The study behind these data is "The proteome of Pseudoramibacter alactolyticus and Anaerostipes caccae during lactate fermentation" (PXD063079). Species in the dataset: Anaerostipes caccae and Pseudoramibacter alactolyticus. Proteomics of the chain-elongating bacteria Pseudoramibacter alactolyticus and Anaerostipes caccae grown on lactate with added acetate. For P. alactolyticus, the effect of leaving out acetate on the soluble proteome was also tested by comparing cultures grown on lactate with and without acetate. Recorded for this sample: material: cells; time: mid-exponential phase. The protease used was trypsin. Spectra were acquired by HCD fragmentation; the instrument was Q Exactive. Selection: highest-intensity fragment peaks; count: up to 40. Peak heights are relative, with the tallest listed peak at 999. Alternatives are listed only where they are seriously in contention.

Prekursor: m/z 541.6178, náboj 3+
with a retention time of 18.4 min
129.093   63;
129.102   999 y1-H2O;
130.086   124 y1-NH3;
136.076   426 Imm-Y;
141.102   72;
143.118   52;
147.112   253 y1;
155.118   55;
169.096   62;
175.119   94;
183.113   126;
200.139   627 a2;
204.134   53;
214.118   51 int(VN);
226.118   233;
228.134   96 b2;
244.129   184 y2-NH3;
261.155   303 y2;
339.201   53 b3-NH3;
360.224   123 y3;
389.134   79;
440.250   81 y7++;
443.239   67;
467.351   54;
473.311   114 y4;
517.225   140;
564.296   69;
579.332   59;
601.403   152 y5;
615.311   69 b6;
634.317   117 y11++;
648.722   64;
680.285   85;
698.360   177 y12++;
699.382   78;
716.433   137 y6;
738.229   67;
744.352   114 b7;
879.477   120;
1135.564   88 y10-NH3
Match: NLKDSGEYDKIVNK
ID confidence: 99%
Next best: none found
Monoisotopic mass: 1621.8312 Da | Error: +0.3 ppm | Intensity explained: 72% | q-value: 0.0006 | Protein match: ABC transporter, substrate-binding protein, family 3 (HMP0721_1730, E6MI25) | Order not shown by the fragments: N1-L2, D4-G6